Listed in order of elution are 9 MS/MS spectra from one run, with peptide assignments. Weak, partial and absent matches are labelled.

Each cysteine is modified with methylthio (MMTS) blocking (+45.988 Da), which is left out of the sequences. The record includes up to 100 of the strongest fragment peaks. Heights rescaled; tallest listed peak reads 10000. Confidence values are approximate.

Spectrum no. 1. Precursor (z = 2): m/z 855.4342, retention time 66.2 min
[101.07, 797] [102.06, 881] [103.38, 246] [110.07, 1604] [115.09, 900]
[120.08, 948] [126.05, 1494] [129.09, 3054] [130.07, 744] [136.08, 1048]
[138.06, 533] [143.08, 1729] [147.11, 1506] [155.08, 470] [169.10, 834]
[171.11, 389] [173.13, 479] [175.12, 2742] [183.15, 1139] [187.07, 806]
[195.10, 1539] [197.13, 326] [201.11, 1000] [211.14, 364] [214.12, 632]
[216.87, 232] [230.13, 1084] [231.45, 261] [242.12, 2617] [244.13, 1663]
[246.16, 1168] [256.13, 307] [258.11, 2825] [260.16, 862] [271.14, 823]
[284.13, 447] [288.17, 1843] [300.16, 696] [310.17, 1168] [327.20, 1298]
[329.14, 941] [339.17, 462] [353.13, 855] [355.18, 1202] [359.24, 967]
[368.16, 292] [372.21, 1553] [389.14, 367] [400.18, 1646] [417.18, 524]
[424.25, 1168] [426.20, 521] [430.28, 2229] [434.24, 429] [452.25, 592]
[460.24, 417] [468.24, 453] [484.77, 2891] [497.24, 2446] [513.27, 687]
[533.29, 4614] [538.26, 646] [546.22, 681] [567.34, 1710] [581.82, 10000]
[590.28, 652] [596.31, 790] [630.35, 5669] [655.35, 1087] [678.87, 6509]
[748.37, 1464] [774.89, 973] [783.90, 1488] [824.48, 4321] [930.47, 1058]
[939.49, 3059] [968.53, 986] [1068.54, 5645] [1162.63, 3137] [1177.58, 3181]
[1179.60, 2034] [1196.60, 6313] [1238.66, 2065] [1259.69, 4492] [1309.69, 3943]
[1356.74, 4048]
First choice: AAAGELQEDSGLHALAR isolated at M+1 (prob. 0.99)
Molecular formula: C71H117N23O26
Intensity explained: 35%
From protein: EF-hand domain family member D2 (EFHD2, A0A8V0ZGC5)
Annotation: {"y1": 175.12, "y2": 246.16, "y3": 359.24, "y4": 430.28, "y5": 567.34, "y8": 824.48, "y9": 939.49, "y10": 1068.54, "y11": 1196.60, "y12": 1309.69, "y12 2+": 655.35, "y14 2+": 748.37, "y15 2+": 783.90, "b2": 143.08, "b3": 214.12, "b4": 271.14, "b5": 400.18, "b6": 513.27, "y15-H2O 2+": 774.89, "a2": 115.09, "internal AGE": 258.11, "internal GEL": 300.16, "internal AAGE": 329.14, "imm(Q)": 101.07, "imm(E)": 102.06, "imm(H)": 110.07}

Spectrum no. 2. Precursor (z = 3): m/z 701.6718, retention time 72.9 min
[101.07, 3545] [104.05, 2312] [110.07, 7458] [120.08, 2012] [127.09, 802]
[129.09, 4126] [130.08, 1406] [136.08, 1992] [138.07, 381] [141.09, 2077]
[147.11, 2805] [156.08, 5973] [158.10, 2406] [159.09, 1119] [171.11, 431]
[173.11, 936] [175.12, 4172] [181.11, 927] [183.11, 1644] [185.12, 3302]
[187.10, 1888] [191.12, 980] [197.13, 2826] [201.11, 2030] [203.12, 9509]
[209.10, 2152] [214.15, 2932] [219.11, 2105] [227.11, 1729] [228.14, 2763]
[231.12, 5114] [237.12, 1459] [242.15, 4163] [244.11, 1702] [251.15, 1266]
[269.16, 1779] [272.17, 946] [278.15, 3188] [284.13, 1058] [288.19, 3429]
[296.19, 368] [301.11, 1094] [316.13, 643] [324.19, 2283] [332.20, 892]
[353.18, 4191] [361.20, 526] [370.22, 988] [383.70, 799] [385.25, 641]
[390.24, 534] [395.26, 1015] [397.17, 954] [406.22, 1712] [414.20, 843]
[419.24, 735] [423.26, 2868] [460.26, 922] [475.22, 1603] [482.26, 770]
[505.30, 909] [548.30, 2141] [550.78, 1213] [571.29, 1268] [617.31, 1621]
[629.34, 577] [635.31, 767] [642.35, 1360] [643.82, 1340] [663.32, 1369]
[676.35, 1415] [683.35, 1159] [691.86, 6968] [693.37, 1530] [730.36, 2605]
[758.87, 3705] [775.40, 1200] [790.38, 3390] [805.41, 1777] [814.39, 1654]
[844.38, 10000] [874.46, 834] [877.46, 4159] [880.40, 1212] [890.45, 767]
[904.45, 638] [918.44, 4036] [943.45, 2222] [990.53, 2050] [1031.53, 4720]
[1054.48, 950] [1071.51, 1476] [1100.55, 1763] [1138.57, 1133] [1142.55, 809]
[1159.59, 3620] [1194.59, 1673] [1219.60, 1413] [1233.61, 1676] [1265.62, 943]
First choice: MVLNEGPEGGQSVYHVHLH (prob. 0.99)
Molecular formula: C92H139N27O28S
Intensity explained: 26%
Cleavage: one end was not made by the enzyme
Annotation: {"y1": 156.08, "y2": 269.16, "y3": 406.22, "y5": 642.35, "y6": 805.41, "y11": 1233.61, "y11 2+": 617.31, "y13 2+": 730.36, "y14 2+": 758.87, "y16 2+": 880.40, "b2": 231.12, "y1-H2O": 138.07, "y2-H2O": 251.15, "y15-H2O 2+": 814.39, "a2": 203.12, "internal NEG": 301.11, "internal LNEG": 414.20, "imm(M)": 104.05, "imm(H)": 110.07, "imm(Y)": 136.08}

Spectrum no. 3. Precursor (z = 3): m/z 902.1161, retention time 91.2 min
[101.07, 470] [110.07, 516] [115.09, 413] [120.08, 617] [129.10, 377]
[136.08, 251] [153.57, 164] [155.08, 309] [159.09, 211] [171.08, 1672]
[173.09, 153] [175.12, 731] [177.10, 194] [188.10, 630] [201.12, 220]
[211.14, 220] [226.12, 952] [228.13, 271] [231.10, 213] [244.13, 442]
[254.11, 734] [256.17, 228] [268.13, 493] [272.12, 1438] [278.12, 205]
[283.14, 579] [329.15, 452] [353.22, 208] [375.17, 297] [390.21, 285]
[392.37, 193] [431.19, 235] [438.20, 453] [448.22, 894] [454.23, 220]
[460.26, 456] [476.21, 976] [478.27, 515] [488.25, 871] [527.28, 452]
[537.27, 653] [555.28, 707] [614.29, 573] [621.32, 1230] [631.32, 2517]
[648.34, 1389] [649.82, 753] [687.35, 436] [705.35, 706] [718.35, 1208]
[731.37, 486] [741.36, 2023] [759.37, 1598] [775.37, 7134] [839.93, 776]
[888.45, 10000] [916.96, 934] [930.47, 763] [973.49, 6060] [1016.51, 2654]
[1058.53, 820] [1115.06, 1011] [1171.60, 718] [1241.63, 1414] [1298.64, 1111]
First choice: GFP[Oxidation]GTP[Oxidation]GLP[Oxidation]GPP[Oxidation]GPLGPQGAIGSP[Oxidation]GASGAR (prob. 0.65)
Annotation: {"y1": 175.12, "y4": 390.21, "y7": 631.32, "y8": 718.35, "y9": 775.37, "y10": 888.45, "y12": 1016.51, "y14": 1241.63, "y14 2+": 621.32, "y15": 1298.64, "y15 2+": 649.82, "y19 2+": 839.93, "y21 2+": 916.96, "y22 2+": 973.49, "y24 2+": 1058.53, "y25 2+": 1115.06, "b4": 375.17, "b5": 476.21, "b8": 759.37, "y7-NH3": 614.29, "b8-H2O": 741.36, "a2": 177.10, "a5": 448.22, "a8": 731.37, "internal GP": 155.08, "internal P[Oxidation]G": 171.08, "internal PL": 211.14, "internal PQ": 226.12, "internal P[Oxidation]GT-H2O": 254.11, "internal P[Oxidation]GP": 268.13, "internal P[Oxidation]GT": 272.12, "internal GPQ": 283.14, "internal GTP[Oxidation]G": 329.15, "internal P[Oxidation]GPP[Oxidation]G": 438.20, "internal P[Oxidation]GTP[Oxidation]GL": 555.28, "imm(Q)": 101.07, "imm(F)": 120.08}

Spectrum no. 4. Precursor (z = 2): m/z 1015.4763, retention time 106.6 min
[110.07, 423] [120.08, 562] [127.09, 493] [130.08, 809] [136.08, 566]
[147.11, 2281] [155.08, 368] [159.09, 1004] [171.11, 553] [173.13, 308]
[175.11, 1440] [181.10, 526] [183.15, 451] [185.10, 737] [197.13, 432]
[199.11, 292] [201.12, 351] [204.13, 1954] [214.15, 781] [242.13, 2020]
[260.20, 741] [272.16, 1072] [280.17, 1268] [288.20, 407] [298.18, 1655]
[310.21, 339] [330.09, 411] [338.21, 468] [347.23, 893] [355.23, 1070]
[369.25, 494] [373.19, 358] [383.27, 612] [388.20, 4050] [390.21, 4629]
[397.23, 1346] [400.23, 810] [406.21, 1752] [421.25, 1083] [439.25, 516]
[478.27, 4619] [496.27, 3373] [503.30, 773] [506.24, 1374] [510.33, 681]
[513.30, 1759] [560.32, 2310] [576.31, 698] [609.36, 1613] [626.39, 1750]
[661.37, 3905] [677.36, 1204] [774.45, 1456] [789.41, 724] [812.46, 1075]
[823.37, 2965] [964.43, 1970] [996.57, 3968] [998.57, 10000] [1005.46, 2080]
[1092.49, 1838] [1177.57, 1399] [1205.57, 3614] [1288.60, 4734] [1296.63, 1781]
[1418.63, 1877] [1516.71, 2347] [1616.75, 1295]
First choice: RYADLTEDQLPTCESLK isolated at M+2 (prob. 0.90)
Molecular formula: C85H138N22O31S2
Intensity explained: 18%
From protein: Phosphoglycerate mutase 1 (PGAM1, Q5ZLN1)
Annotation: {"y1": 147.11, "y2": 260.20, "y3": 347.23, "y7": 823.37, "b4": 506.24, "b8": 964.43, "b9": 1092.49, "b10": 1205.57, "y1-NH3": 130.08, "p-H2O 2+": 1005.46, "imm(Y)": 136.08}

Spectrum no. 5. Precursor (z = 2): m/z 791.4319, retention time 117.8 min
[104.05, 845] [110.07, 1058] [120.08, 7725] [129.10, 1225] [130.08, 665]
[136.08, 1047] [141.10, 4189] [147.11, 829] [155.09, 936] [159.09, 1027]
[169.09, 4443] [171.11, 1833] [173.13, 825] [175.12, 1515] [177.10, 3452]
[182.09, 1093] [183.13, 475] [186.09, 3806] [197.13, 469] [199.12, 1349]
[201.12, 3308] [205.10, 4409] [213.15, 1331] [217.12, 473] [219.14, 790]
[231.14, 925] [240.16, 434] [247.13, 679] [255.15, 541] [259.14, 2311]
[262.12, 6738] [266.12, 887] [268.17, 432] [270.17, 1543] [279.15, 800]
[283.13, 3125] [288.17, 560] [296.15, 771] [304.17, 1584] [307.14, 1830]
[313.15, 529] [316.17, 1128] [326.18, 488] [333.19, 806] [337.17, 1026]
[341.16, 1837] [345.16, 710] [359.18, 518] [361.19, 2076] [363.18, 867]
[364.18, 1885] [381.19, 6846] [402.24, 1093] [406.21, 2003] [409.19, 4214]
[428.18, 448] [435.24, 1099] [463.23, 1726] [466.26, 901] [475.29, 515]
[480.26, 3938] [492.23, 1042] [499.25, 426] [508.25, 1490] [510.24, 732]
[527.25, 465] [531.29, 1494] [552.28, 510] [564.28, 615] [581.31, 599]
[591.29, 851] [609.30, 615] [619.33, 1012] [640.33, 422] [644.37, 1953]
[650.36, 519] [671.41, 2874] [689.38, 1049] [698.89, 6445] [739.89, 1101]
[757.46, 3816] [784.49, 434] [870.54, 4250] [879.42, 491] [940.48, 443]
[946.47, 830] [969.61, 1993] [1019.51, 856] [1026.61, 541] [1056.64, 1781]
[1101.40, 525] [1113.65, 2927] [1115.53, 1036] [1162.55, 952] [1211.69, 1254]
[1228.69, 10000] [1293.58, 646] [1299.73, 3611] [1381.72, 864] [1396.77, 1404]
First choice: ANPADGSVILLENLR (prob. 0.99)
Molecular formula: C68H116N20O23
Intensity explained: 24%
From protein: Phosphoglycerate kinase (PGK2, A0A8V0YFC7)
Cleavage: one end was not made by the enzyme
Annotation: {"y1": 175.12, "y4": 531.29, "y5": 644.37, "y6": 757.46, "y7": 870.54, "y8": 969.61, "y9": 1056.64, "y11": 1228.69, "y12": 1299.73, "y12 2+": 650.36, "y13": 1396.77, "y13 2+": 698.89, "b3-NH3": 266.12, "a3": 255.15, "internal PADGS": 428.18, "internal PADGSV": 527.25}

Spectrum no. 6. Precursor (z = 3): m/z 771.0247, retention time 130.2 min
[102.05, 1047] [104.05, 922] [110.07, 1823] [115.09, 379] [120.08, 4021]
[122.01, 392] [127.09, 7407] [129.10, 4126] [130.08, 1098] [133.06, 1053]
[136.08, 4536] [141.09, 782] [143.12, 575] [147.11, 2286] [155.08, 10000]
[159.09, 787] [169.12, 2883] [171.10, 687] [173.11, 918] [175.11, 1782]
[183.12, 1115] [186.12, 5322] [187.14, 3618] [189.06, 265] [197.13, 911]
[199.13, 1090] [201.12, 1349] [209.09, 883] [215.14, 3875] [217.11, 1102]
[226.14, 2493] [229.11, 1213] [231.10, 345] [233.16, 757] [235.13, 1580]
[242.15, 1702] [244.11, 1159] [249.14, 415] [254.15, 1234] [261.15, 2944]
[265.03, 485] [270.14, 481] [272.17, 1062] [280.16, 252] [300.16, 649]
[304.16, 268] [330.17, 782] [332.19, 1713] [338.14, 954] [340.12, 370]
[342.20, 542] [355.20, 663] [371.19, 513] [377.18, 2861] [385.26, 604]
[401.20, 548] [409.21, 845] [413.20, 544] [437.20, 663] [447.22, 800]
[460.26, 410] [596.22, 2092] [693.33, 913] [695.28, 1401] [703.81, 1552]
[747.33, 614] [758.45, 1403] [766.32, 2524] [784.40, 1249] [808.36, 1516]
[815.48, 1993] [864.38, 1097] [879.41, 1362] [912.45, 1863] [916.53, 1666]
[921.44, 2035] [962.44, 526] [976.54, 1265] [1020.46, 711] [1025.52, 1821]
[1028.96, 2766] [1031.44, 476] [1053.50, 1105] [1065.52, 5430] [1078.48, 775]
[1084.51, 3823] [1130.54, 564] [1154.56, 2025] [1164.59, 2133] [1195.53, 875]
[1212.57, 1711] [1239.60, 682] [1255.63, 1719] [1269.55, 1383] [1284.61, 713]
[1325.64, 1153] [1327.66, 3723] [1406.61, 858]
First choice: GPVTDLAYSHDGAFLAVCDANK isolated at M+1 (prob. 0.99)
Molecular formula: C100H152N26O33S2
Intensity explained: 39%
From protein: WD repeat-containing protein 1 (WDR1, O93277)
Annotation: {"y1": 147.11, "y2": 261.15, "y3": 332.19, "y4": 447.22, "y5": 596.22, "y6": 695.28, "y7": 766.32, "y8": 879.41, "y12": 1269.55, "y13": 1406.61, "y13 2+": 703.81, "y14 2+": 747.33, "y16 2+": 864.38, "y19 2+": 1028.96, "y20 2+": 1078.48, "b2": 155.08, "b3": 254.15, "b4": 355.20, "y1-H2O": 129.10, "b12-H2O": 1195.53, "a2": 127.09, "internal DLA": 300.16, "internal TDL": 330.17, "internal SHD": 340.12, "internal TDLA": 401.20, "internal PVTD": 413.20, "imm(H)": 110.07, "imm(F)": 120.08, "imm(Y)": 136.08}

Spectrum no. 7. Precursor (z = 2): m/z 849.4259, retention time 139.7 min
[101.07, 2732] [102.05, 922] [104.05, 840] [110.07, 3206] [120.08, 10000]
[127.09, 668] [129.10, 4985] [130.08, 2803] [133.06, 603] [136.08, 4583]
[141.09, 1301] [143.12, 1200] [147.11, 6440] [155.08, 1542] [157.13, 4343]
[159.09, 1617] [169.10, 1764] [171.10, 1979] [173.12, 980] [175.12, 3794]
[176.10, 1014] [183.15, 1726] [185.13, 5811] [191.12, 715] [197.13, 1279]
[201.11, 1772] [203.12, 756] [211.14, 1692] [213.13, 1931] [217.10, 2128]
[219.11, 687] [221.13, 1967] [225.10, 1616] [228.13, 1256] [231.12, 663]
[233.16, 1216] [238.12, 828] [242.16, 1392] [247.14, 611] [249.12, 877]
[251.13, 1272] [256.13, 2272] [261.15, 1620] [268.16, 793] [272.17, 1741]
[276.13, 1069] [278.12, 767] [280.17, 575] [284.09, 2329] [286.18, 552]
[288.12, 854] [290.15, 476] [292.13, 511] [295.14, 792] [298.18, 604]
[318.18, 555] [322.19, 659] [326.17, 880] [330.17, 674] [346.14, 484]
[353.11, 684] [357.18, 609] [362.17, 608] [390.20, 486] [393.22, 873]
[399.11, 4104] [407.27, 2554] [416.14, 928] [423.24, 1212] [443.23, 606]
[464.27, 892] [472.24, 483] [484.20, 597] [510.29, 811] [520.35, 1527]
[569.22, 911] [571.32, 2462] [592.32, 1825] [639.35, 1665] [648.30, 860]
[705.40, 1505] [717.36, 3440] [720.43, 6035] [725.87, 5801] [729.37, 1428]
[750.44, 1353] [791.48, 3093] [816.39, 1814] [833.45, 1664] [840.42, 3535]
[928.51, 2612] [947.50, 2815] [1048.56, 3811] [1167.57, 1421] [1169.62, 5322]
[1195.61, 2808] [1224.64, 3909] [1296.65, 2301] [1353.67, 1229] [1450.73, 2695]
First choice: ALTDAGCNLAPLSYIK isolated at M+2 (prob. 0.30); else ALTDAGCN[Deamidated]LAPLSYIK isolated at M+1 (prob. 0.15); else QGDDLGSQFTEIFIK (prob. 0.15)
Annotation for the first candidate: {"y4": 510.29, "y6": 720.43, "y7": 791.48, "y10": 1167.57, "b2": 185.13, "b3": 286.18, "b5": 472.24, "b3-H2O": 268.16, "a2": 157.13, "imm(Y)": 136.08}

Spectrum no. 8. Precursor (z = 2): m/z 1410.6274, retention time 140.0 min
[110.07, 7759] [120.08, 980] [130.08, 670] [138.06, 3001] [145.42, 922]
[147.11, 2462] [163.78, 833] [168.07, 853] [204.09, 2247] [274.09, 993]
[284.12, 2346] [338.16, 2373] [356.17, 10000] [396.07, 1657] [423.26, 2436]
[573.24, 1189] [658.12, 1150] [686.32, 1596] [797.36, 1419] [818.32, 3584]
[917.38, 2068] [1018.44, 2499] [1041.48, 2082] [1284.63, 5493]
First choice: FAHPADSAMIDTNDNTVTVCMDYIK isolated at M+2 (prob. 0.85)
Molecular formula: C119H184N30O41S4
Intensity explained: 67%
From protein: Muscleblind-like protein 1 (MBNL1, Q5ZKW9)
Annotation: {"y1": 147.11, "y3": 423.26, "y6": 818.32, "y8": 1018.44, "b3": 356.17, "b8": 797.36, "b10": 1041.48, "b3-H2O": 338.16, "internal PAD": 284.12, "internal CMD": 396.07, "internal PADSAM": 573.24, "imm(H)": 110.07, "imm(F)": 120.08}

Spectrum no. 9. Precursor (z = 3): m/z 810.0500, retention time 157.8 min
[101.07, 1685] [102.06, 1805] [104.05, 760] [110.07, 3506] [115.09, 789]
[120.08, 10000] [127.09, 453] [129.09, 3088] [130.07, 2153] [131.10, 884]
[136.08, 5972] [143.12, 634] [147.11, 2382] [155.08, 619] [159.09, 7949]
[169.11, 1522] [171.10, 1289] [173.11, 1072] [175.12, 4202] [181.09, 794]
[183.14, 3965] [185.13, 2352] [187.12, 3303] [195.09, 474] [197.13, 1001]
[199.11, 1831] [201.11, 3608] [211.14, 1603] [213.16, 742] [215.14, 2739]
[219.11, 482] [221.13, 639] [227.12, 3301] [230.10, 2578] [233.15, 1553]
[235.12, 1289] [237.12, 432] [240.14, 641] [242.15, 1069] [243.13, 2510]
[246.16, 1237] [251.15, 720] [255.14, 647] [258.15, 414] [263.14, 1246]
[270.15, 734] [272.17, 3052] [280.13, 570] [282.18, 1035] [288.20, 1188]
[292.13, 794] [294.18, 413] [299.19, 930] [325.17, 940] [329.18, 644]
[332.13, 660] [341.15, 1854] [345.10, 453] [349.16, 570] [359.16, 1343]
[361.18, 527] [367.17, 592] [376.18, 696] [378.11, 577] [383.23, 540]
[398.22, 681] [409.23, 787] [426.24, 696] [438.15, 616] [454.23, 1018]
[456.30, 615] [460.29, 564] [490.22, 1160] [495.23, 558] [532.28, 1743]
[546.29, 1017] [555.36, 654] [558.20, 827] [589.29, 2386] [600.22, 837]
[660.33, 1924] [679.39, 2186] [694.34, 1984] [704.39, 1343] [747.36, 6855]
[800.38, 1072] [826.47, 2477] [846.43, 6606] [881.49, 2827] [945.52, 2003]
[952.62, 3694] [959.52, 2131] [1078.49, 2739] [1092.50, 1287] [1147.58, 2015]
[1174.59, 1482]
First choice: SAAEMVLSDDNFSTIVSAVEEGR isolated at M+1 (prob. 0.90)
Molecular formula: C101H163N27O40S
Intensity explained: 27%
From protein: Sarcoplasmic/endoplasmic reticulum calcium ATPase 3 (ATP2A3, Q9YGL9)
Annotation: {"y1": 175.12, "y3": 361.18, "y3 2+": 181.09, "y4": 490.22, "y5": 589.29, "y6": 660.33, "y7": 747.36, "y8": 846.43, "y9": 959.52, "y11": 1147.58, "b4": 359.16, "b4-H2O": 341.15, "internal AEM": 332.13, "internal DDN": 345.10, "imm(E)": 102.06, "imm(M)": 104.05, "imm(F)": 120.08}

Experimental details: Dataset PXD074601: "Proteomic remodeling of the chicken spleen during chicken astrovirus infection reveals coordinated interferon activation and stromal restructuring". Origin (species): Gallus gallus. Recorded for this sample: strain: specific-pathogen-free White Leghorn; material: spleen; time: 4 days post-infection. Proteolysis was carried out with trypsin. Acquisition was done on Q Exactive.